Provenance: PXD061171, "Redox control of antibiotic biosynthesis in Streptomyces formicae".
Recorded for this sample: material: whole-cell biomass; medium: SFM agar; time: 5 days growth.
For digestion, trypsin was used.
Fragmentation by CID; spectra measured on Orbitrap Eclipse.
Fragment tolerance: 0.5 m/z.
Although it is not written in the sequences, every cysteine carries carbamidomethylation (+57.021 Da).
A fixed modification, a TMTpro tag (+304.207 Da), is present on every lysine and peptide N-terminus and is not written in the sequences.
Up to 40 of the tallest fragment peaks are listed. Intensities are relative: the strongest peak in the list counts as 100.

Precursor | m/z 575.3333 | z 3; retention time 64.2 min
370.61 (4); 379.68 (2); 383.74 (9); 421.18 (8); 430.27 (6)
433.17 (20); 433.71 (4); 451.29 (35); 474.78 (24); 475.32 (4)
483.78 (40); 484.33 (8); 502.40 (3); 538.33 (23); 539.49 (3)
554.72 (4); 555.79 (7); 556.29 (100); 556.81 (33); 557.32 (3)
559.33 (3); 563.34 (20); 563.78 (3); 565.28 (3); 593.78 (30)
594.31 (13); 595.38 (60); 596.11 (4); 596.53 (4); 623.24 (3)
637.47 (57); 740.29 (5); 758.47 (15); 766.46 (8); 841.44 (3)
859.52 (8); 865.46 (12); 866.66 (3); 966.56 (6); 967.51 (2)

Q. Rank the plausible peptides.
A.
1) AGYVAVTYGSK: confident

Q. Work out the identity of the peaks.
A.
  451.29 y1
  538.33 y2
  595.38 y3
  758.47 y4
  379.68 y4++
  859.52 y5
  430.27 y5++
  766.46 b5
  383.74 b5++
  865.46 b6
  966.56 b7
  483.78 b7++
  593.78 b9++
  637.47 b10++
  841.44 y5-H2O
  474.78 b7-H2O++
  433.17 b2 or b6++
  539.49 y2 13C
  866.66 b6 13C
  967.51 b7 13C

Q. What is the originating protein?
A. Putative integrin-like protein (KY5_0217c, A0A291Q161), residues 79 to 89.

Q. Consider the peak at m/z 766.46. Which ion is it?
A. Peak m/z 766.46 -> b5: the first 5 residues (AGYVA), charge 1+.

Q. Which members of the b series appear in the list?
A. b5, b6, b7, b9 and b10.